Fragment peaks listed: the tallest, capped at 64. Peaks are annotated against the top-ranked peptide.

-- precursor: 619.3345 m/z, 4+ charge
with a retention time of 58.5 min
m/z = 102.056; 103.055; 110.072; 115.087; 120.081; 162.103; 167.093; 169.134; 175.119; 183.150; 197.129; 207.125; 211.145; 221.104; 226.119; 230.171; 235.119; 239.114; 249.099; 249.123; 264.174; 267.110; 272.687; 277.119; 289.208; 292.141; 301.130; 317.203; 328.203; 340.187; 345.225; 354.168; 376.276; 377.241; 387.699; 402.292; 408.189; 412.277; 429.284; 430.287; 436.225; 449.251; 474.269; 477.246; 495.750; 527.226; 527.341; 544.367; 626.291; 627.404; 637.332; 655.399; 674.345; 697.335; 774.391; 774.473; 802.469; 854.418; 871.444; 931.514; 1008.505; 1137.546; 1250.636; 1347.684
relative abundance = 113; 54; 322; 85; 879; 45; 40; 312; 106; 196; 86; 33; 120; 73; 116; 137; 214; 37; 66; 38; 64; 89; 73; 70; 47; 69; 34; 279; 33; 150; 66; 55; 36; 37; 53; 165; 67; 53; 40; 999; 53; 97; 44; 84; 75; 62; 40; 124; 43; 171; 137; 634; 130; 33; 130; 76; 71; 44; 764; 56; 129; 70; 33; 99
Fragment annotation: 430.287 [b2], 120.081 [imm F], 871.444 [y7], 655.399 [b4], 110.072 [imm H], 169.134 [internal-PV-CO], 317.203 [b1], 235.119 [internal-HP], 183.150 [internal-LP-CO], 627.404 [a4], 402.292 [a2], 340.187 [internal-PLE], 230.171 [cleaved tag], 637.332 [y5], 674.345 [y11++], 774.391 [y6], 1008.505 [y8], 211.145 [internal-LP], 226.119 [internal-PQ], 102.056 [imm E], 175.119 [y1], 1347.684 [y11], 267.110 [internal-EH], 197.129 [internal-PV], 477.246 [internal-PLEH], 774.473 [a5], 495.750 [y8-H2O++], 802.469 [b5], 1137.546 [y9], 277.119 [internal-FE], 249.099 [internal-EH-H2O], 345.225 [y3], 527.226 [internal-PHYE], 931.514 [b6], 387.699 [y6++], 412.277 [b2-H2O], 436.225 [y7++], 289.208 [a1], 854.418 [y7-NH3], 474.269 [y4], 626.291 [internal-PHYEV], 527.341 [b3], 249.123 [internal-FE-CO], 239.114 [internal-EH-CO], 301.130 [internal-HY], 1250.636 [y10], 328.203 [y3-NH3], 207.125 [internal-HP-CO], 697.335 [internal-PHYEVA]
Likeliest peptide: [TMT6plex]-SLPQFEPVPLEHPHYEVAR
How sure: near certain
Not ruled out: none
Modified residues: a TMT 6/10/11-plex tag on the N-terminus; Precursor mass error: +5.3 ppm; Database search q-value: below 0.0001; Organism: Mus musculus; Precursor neutral mass: 2473.309 Da; Order taken from the database: P7-V8, V17-A18

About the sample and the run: The sample under study is from Mus musculus. The sample: material: skeletal muscle. Digestion enzyme: trypsin. Instrument for these spectra: Q Exactive HF.